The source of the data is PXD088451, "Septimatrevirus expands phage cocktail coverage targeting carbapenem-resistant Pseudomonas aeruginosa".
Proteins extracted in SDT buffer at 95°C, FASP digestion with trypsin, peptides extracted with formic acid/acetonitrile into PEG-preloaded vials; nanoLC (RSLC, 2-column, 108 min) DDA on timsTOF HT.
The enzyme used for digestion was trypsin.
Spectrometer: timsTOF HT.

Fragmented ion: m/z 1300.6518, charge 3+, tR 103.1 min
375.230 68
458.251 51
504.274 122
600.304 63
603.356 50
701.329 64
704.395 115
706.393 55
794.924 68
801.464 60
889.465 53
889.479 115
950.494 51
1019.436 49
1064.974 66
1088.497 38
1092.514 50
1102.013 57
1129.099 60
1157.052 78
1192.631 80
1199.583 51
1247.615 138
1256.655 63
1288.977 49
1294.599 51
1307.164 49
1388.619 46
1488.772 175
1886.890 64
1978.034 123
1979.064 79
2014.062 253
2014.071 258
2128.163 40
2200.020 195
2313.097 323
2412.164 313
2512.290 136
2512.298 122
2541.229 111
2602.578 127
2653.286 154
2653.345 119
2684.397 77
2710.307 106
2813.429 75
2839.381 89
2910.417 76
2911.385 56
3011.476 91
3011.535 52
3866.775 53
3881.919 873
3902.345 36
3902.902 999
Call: VQMVNEGMQAQATGAEQINQALVQLGEATGQTVESLR
Match probability: 99%
Calculated monoisotopic mass: 3898.9153 Da | Precursor mass error: +4.7 ppm | Intensity explained: 45% | Backbone bonds with an ion: 22 of 36
Annotated peaks:
375.230 68 y(3)
458.251 51 b(4)
504.274 122 y(4)
600.304 63 none
603.356 50 y(5)
701.329 64 b(6)
704.395 115 y(6)
706.393 55 none
794.924 68 none
801.464 60 none
889.465 53 none
889.479 115 y(8)
950.494 51 y(18)^2
1019.436 49 none
1064.974 66 none
1088.497 38 b(10)
1092.514 50 none
1102.013 57 none
1129.099 60 none
1157.052 78 none
1192.631 80 y(22)^2
1199.583 51 none
1247.615 138 y(12)
1256.655 63 y(24)^2
1288.977 49 none
1294.599 51 none
1307.164 49 y(25)^2
1388.619 46 b(13)
1488.772 175 y(14)
1886.890 64 b(18)
1978.034 123 none
1979.064 79 none
2014.062 253 y(19)
2014.071 258 none
2128.163 40 none
2200.020 195 b(21)
2313.097 323 b(22)
2412.164 313 b(23)
2512.290 136 none
2512.298 122 y(24)
2541.229 111 none
2602.578 127 none
2653.286 154 b(25)
2653.345 119 none
2684.397 77 y(26)
2710.307 106 b(26)
2813.429 75 none
2839.381 89 b(27)
2910.417 76 b(28)
2911.385 56 none
3011.476 91 b(29)
3011.535 52 y(29)
3866.775 53 none
3881.919 873 none
3902.345 36 none
3902.902 999 none